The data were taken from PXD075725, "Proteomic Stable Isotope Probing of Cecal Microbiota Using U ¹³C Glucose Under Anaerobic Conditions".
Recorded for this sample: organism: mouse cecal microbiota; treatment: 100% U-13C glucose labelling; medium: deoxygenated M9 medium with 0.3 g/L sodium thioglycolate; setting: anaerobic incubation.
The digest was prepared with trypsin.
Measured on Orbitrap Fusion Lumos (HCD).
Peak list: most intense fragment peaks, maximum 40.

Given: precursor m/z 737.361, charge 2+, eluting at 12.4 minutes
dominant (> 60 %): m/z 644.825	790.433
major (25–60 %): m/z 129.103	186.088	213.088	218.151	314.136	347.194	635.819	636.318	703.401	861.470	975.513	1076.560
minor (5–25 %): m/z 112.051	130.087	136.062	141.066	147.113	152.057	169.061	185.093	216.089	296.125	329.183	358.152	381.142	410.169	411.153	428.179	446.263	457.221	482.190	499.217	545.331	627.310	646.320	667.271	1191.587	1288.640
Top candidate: ANPDTNASGTVVEAK
Conf.: high, 99%
Formula: C60H100N18O25
Bond coverage: 12 of 14
Precursor neutral mass: 1472.707 Da
Residues whose order the peaks leave open: A1-N2, G9-T10
Assignments: [(129.103, "y1-H2O"), (130.087, "y1-NH3"), (147.113, "y1"), (169.061, "b2-NH3"), (185.093, "internal PD-CO"), (186.088, "b2"), (213.088, "internal PD"), (218.151, "y2"), (296.125, "internal PDT-H2O"), (314.136, "internal PDT"), (329.183, "y3-H2O"), (347.194, "y3"), (381.142, "b4-NH3"), (428.179, "internal NPDT"), (446.263, "y4"), (482.190, "b5-NH3"), (499.217, "b5"), (545.331, "y5"), (635.819, "y13-H2O^2+"), (636.318, "y13-H2O^2+ isotope"), (644.825, "y13^2+"), (667.271, "b7-NH3"), (703.401, "y7"), (790.433, "y8"), (861.470, "y9"), (975.513, "y10"), (1076.560, "y11"), (1191.587, "y12"), (1288.640, "y13")]